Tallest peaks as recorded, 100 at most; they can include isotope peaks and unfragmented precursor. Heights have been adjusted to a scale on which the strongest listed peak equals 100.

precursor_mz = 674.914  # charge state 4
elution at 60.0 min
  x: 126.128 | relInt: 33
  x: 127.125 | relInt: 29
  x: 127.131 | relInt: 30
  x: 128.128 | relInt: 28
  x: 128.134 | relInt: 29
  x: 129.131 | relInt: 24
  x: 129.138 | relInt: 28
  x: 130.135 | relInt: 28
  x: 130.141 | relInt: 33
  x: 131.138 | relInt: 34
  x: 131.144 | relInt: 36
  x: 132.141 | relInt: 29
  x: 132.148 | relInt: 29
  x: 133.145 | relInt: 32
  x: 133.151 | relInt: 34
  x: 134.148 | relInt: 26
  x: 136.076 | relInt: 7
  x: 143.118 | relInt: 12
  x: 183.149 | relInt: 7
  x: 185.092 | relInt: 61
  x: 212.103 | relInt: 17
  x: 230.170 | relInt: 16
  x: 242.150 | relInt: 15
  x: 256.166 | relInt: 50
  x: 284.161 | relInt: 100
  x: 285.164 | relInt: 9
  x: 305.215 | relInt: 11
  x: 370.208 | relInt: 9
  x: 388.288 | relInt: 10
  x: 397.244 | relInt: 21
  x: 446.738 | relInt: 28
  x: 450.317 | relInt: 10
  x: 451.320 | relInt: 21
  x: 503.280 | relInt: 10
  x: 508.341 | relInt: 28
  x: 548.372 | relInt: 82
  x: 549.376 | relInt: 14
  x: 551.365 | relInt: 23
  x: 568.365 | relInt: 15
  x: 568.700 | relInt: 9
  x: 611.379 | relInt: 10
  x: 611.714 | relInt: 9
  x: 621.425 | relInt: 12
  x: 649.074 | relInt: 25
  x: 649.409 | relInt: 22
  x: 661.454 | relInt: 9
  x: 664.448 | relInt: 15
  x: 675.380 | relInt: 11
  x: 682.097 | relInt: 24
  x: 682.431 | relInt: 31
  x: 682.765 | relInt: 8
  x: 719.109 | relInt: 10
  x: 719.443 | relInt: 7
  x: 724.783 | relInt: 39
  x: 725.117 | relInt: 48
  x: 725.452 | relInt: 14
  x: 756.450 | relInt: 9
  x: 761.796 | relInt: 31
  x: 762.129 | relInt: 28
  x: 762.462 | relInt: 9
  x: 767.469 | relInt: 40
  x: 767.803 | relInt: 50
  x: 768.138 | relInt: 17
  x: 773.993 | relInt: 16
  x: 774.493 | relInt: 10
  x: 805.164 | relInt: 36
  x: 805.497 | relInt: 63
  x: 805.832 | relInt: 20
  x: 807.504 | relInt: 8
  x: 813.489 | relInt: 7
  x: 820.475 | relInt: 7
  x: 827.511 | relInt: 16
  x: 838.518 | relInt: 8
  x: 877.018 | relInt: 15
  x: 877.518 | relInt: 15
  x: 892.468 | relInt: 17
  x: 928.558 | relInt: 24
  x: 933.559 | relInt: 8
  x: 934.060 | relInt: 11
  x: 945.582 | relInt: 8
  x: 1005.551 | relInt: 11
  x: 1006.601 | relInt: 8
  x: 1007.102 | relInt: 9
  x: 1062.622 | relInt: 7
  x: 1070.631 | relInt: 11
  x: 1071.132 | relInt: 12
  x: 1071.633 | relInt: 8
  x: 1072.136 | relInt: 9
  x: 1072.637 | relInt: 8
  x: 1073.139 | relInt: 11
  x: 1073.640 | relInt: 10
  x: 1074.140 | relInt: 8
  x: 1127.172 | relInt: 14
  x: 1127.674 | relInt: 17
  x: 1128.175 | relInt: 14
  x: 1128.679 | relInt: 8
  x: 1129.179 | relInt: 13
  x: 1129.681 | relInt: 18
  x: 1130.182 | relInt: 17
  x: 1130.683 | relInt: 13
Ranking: {"[+42.0106]-AAVLQQVLERPELNK[+304.2071]LPK[+304.2071]": "99%"}
Calculated mass: 2695.6246 Da
Explained intensity: 68%
Cleavages seen: 12 of 17
Taxon: Mus musculus
Fragment annotation: y1 +K[+304.2071] 451.32, y2 +P 548.37, y3 +L 661.45, y8(2+) 773.99, y9(3+) +R 568.37, y10(3+) +E 611.38, y11(3+) +L 649.07, y12(3+) +V 682.10, y13(3+) +Q 724.78, y14(3+) +Q 767.47, y15(3+) +L 805.16, b2 +[+42.0106]-AA 185.09, b3 +V 284.16, b4 +L 397.24, a3 256.17, int(LQ) 242.15, int(LQQ) 370.21, tag ion 305.22, reporter ion 126.13, reporter ion 127.13, reporter ion 127.13, reporter ion 128.13, reporter ion 128.13, reporter ion 129.13, reporter ion 129.14, reporter ion 130.14, reporter ion 130.14, reporter ion 131.14, reporter ion 131.14, reporter ion 132.14, reporter ion 132.15, reporter ion 133.15, reporter ion 133.15, reporter ion 134.15, b3 13C 285.16, y2 13C 549.38, y9(3+) 13C 568.70, y10(3+) 13C 611.71, y11(3+) 13C 649.41, y12(3+) 13C 682.43, y12(3+) 13C2 682.77, y13(3+) 13C 725.12, y13(3+) 13C2 725.45, y14(3+) 13C 767.80, y14(3+) 13C2 768.14, y8(2+) 13C 774.49, y15(3+) 13C 805.50, y15(3+) 13C2 805.83

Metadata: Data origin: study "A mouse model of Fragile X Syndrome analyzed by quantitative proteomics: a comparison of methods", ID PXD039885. This sample is of Mus musculus origin. The sample: material: cerebellum; tmt mix: wild type and Fmr1 knockout. Digestion: trypsin. Which instrument and fragmentation? Orbitrap Eclipse and HCD.